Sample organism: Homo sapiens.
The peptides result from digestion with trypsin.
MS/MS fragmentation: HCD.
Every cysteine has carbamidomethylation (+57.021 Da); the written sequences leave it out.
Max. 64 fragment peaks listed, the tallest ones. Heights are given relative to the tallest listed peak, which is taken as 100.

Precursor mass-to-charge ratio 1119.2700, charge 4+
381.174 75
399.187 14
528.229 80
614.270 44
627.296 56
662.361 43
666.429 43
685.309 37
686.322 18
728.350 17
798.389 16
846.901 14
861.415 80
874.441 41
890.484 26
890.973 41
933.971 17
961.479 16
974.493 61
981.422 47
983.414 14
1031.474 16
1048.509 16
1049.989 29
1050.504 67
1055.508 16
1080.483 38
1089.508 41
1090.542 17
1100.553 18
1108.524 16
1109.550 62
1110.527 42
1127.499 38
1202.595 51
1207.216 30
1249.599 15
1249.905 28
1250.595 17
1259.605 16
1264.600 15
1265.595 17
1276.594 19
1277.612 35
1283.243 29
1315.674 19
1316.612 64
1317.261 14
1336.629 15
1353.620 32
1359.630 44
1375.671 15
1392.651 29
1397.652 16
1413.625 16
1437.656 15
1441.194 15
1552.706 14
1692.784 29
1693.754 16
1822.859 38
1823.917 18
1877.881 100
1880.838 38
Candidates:
1) DPSVEVTQDLIDESEEERFEEMPETSHLIDLPTCELNK | 0.90
Error: +3.3 ppm; Share of listed intensity explained: 27%; Source protein: Serine/threonine-protein phosphatase 4 regulatory subunit 3B (PPP4R3B, Q5MIZ7); Precursor neutral mass: 4473.051 Da
Annotation: 861.42: y7; 974.49: y8; 1089.51: y9; 1202.60: y10; 1315.67: y11; 933.97: y16²⁺; 1283.24: y32³⁺; 399.19: b4; 528.23: b5; 627.30: b6; 728.35: b7; 1055.51: y18-NH3²⁺; 381.17: b4-H2O